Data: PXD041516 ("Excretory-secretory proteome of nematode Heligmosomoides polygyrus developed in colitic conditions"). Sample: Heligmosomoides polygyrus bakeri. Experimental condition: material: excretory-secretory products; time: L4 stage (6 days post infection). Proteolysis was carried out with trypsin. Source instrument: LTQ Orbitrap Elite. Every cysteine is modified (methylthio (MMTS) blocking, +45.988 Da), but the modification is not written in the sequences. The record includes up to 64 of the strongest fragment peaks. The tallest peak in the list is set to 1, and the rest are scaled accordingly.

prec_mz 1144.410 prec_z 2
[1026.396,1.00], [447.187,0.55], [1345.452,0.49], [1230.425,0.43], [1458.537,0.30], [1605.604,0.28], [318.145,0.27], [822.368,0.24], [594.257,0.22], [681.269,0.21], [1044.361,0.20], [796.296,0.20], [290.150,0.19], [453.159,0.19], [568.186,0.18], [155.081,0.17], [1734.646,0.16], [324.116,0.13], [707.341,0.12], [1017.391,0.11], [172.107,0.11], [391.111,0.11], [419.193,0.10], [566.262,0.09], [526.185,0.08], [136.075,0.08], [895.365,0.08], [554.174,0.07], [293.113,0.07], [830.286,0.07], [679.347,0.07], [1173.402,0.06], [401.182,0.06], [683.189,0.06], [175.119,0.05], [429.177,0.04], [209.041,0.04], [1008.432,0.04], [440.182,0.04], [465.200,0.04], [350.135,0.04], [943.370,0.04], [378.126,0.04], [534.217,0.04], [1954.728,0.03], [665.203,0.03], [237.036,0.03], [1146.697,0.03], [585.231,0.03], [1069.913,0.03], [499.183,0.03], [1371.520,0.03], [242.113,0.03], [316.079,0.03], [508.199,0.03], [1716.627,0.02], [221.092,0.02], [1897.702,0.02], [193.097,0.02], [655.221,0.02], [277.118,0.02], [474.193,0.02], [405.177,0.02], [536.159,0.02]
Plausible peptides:
1. CSPGYEFLDGECVDIDECR: 99%
Modified residues: only the fixed ones | Chemical formula: C92H138N22O34S6 | Intensity explained: 82% | Bond coverage: 18 of 18 | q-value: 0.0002 | Protein match: EGF-like domain-containing protein (HPBE_LOCUS13055, A0A3P7Z4N2) | Position in protein: 239-257 | Protein's organism: Heligmosomoides polygyrus | Measured neutral mass: 2286.805 Da | Order taken from the database: none
Explained peaks: 175.119 (y1), 324.116 (y2), 453.159 (y3), 568.186 (y4), 681.269 (y5), 796.296 (y6), 895.365 (y7), 1044.361 (y8), 1173.402 (y9), 1230.425 (y10), 1345.452 (y11), 1458.537 (y12), 1605.604 (y13), 1734.646 (y14), 1897.702 (y15), 1954.728 (y16), 1026.396 (y17++), 1069.913 (y18++), 237.036 (b2), 391.111 (b4), 554.174 (b5), 830.286 (b7), 943.370 (b8), 1716.627 (y14-H2O), 1017.391 (y17-H2O++), 316.079 (b3-H2O), 536.159 (b5-H2O), 665.203 (b6-H2O), 209.041 (a2), 155.081 (int PG), 193.097 (int GY-CO), 221.092 (int GY), 242.113 (int SPG), 277.118 (int EF), 293.113 (int YE), 318.145 (int PGY), 350.135 (int GYE), 405.177 (int SPGY), 440.182 (int YEF), 447.187 (int PGYE), 594.257 (int PGYEF), 707.341 (int PGYEFL), 136.075 (immonium Y)